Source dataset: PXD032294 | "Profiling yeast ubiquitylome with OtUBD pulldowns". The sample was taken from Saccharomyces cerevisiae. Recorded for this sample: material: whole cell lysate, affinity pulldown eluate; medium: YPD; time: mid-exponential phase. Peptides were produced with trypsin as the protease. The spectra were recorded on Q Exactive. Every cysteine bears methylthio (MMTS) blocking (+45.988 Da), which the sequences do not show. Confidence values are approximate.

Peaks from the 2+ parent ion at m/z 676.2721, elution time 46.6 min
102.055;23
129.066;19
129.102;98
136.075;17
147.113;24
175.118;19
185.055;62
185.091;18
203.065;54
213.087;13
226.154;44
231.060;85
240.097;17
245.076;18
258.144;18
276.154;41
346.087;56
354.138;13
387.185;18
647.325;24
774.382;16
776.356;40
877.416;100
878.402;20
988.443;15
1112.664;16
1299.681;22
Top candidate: DDDETEELEEK - 99%
Mods: none | Formula: C53H82N12O29 | Intensity explained: 67% | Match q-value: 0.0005 | Observed mass: 1350.530 Da | Order not shown by the fragments: E7-E9
Assigned peaks:
102.055  immonium E
129.102  y1-H2O
147.113  y1
203.065  a2
231.060  b2
245.076  int. DE
258.144  y2-H2O
276.154  y2
346.087  b3
387.185  y3-H2O
647.325  y5
776.356  y6
877.416  y7
988.443  y8-H2O